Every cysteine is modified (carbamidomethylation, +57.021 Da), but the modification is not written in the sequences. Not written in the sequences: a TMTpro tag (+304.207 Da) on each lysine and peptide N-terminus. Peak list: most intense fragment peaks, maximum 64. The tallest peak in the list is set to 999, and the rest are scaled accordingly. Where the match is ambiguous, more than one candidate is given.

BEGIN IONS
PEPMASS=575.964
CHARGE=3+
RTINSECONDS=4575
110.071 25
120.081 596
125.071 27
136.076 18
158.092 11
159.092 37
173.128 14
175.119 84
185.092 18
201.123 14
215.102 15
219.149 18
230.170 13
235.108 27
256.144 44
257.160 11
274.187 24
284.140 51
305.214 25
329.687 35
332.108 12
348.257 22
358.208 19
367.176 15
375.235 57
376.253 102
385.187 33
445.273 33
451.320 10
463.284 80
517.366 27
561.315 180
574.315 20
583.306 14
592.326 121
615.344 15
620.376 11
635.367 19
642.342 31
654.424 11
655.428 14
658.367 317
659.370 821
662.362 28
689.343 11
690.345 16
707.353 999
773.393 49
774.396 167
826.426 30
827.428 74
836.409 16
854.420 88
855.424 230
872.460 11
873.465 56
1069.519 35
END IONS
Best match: ASEDFVDPWTVR (high)
Modified residues: only the fixed ones
Theoretical neutral mass: 1724.8694 Da
Explained intensity: 65%
Backbone bonds with an ion: 11 of 11
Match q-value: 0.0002
Measured neutral mass: 1724.870 Da
Residues whose order the peaks leave open: none
Peaks accounted for: 120.08 is Imm-F | 158.09 is y1-NH3+ | 159.09 is Imm-W | 173.13 is internal-TV-CO | 175.12 is y1+ | 201.12 is internal-TV | 215.10 is internal-VD | 256.14 is internal-PW-CO | 257.16 is y2-NH3+ | 274.19 is y2+ | 284.14 is internal-PW | 305.21 is intact tag | 329.69 is y5++ | 332.11 is internal-SED | 348.26 is a1+ | 358.21 is y3-NH3+ | 367.18 is internal-PWT-H2O | 375.24 is y3+ | 376.25 is b1+ | 385.19 is internal-PWT | 445.27 is b2-H2O+ | 463.28 is b2+ | 561.32 is y4+ | 574.32 is b3-H2O+ | 592.33 is b3+ | 658.37 is y5+ | 689.34 is b4-H2O+ | 707.35 is b4+ | 773.39 is y6+ | 826.43 is a5+ | 836.41 is b5-H2O+ | 854.42 is b5+ | 872.46 is y7+

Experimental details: Origin (species): Rattus norvegicus. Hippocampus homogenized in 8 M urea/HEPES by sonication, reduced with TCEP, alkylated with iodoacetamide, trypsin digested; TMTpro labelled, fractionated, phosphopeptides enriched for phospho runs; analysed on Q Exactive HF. The sample: material: hippocampus; time: young adult (8 weeks old at start); tmt mix: ethanol gavage and water gavage rats; fraction: 17. Peptides were produced with trypsin as the protease. The mass spectrometer used for acquisition was Q Exactive HF.